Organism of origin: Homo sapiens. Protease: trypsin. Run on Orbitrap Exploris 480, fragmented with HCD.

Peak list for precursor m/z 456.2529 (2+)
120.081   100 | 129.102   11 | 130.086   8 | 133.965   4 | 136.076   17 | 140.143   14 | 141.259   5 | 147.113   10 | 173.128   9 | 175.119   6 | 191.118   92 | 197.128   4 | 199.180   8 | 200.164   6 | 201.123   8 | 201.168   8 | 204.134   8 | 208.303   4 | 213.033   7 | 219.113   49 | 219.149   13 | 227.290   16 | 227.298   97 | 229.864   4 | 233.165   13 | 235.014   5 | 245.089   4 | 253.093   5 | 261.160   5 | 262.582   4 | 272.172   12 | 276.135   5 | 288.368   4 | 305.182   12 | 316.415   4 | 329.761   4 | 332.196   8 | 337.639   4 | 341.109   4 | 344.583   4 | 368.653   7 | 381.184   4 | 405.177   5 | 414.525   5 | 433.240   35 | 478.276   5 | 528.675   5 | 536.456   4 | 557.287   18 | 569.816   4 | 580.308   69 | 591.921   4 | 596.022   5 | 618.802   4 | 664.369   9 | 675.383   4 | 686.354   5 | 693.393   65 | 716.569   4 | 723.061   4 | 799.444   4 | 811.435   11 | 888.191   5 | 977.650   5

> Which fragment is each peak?
y1	147.113
y2	204.134
y3	305.182
y5	433.240
y6	580.308
y7	693.393
b2	219.113
b3	332.196
y1-H2O	129.102
y1-NH3	130.086
y7-H2O	675.383
a2	191.118
internal-FL-CO	233.165
internal-FL	261.160
internal-FGA	276.135
Imm-F	120.081

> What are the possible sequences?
{"AFLFGATGK": 0.99}

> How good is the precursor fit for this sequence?
Theory gives m/z 456.2529; the error is then 0.0 ppm.

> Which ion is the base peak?
That peak, m/z 120.081, is Imm-F: the immonium ion of phenylalanine.